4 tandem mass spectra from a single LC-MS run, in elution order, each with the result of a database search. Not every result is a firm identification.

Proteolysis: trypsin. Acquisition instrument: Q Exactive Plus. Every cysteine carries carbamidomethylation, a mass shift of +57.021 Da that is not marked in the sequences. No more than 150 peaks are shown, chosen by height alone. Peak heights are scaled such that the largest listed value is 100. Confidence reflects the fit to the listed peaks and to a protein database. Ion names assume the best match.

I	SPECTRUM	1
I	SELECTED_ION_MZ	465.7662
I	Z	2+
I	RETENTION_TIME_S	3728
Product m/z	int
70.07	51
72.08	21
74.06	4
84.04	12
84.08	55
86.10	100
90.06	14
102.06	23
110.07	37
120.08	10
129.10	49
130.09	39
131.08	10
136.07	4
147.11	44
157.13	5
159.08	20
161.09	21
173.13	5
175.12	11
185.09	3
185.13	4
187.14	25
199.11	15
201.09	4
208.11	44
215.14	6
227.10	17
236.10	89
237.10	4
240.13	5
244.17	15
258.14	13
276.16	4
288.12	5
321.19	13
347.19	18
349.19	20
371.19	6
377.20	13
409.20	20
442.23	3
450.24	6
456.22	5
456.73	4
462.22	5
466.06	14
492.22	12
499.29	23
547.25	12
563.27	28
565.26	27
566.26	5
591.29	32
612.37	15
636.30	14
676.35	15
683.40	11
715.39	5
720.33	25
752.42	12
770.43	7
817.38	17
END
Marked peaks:
90.06  y1
161.09  y2
499.29  b5
612.37  b6
683.40  b7
770.43  b8
752.42  b8-H2O
84.08  imm(K-NH3)
86.10  imm(L/I)
Peptide call: KIADALASAA
Estimated confidence: 80%

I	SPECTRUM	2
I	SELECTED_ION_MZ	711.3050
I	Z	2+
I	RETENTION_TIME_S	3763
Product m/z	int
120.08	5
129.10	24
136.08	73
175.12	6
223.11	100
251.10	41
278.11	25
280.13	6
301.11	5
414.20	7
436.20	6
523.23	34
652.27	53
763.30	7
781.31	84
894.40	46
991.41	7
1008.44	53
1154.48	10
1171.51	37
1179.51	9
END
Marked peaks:
175.12  y1
523.23  y4
652.27  y5
781.31  y6
894.40  y7
1008.44  y8
1171.51  y9
251.10  b2
763.30  y6-H2O
991.41  y8-NH3
1154.48  y9-NH3
223.11  a2
278.11  int(YN)
136.08  imm(Y)
Peptide call: SYYNLEESCTR
Estimated confidence: 99%
Chemical formula: C59H88N16O23S | Error: +1.8 ppm | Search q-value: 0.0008 | Stretches of unproven order: S1-Y2, S8-T10

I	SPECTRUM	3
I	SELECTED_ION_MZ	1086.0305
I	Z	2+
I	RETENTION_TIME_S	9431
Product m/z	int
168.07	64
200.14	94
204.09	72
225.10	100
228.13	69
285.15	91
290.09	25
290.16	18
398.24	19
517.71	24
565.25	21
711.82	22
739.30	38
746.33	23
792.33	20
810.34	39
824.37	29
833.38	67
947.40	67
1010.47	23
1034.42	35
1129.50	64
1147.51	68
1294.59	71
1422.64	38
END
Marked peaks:
225.10  b2
739.30  b7
810.34  b8
1034.42  b10
517.71  b10++
1147.51  b11
1294.59  b12
1422.64  b13
711.82  b13++
833.38  b16++
792.33  b8-H2O
1129.50  b11-H2O
565.25  b11-H2O++
746.33  b14-H2O++
824.37  b16-H2O++
200.14  int(IN-CO)
228.13  int(IN)
285.15  int(GIN)
398.24  int(GINI)
Peptide call: HSLGDNDAHSIFQSVGINIF
Estimated confidence: 90%
Chemical formula: C96H143N27O31 | Error: +1.0 ppm | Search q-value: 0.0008 | Stretches of unproven order: H1-S2, L3-D7, H9-S10, S14-G16, I17-F20

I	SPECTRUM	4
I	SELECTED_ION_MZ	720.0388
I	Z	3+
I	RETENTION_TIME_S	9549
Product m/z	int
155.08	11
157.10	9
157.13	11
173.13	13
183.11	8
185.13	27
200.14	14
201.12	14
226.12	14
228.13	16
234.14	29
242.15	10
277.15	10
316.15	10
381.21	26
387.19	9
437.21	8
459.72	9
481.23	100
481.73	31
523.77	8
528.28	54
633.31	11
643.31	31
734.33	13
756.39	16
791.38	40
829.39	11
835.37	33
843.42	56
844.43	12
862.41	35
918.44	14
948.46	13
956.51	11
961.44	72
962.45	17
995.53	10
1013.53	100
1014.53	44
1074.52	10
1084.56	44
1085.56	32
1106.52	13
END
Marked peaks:
234.14  y2
381.21  y3
528.28  y4
643.31  y5
756.39  y6
843.42  y7
956.51  y8
1013.53  y9
1084.56  y10
157.10  b1
734.33  b6
961.44  b8
481.23  b8++
1074.52  b9
995.53  y9-H2O
829.39  b7-H2O
157.13  int(IA-CO)
173.13  int(SL-CO)
183.11  int(SL-H2O)
185.13  int(IA)
200.14  int(LN-CO)
201.12  int(SL)
228.13  int(LN)
242.15  int(IAG)
316.15  int(SLD)
481.73  b8++ isotope
844.43  y7 isotope
962.45  b8 isotope
1014.53  y9 isotope
1085.56  y10 isotope
Peptide call: (carb)-LDHTHSLNIAGLSLDFFSK
Estimated confidence: 85%
Chemical formula: C97H148N26O30 | Error: +4.2 ppm | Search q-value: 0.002 | Stretches of unproven order: D2-S6, L7-N8, S18-K19